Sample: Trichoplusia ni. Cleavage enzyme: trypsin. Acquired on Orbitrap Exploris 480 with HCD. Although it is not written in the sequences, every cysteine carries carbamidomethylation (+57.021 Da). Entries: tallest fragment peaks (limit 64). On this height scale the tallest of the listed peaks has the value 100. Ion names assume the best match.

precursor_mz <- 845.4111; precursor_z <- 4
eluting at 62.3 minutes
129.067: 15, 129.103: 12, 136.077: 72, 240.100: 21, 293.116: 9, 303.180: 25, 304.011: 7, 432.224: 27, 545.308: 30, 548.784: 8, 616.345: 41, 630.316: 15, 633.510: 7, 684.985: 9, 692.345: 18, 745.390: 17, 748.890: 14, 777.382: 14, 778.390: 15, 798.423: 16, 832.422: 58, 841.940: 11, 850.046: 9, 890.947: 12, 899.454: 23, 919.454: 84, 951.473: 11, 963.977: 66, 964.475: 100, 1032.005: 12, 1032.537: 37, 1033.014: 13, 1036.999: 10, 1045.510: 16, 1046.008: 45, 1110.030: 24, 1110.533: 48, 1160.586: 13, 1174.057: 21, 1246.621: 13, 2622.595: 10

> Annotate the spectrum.
964.475 b17²⁺ 13C, 919.454 y9, 136.077 Imm-Y, 963.977 b17²⁺, 832.422 y8, 1110.533 b19²⁺ 13C, 616.345 y6, 1032.537 y10, 545.308 y5, 432.224 y4, 303.180 y3, 1110.030 b19²⁺, 899.454 b16²⁺, 1174.057 b20²⁺, 692.345 b12²⁺, 745.390 y7, 798.423 b14²⁺, 1045.510 b18²⁺, 630.316 b6, 129.067 int AG, 777.382 b7, 748.890 b13²⁺, 1246.621 b11, 890.947 b16-NH3²⁺, 841.940 b15²⁺, 1036.999 b18-NH3²⁺, 293.116 int EY

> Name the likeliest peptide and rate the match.
- KATVDDFPLCVHLVSDEYEQLSSEALEAGR (prob. 0.99)

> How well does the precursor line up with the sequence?
That is an error of +2.0 ppm, since the calculated m/z is 845.4094.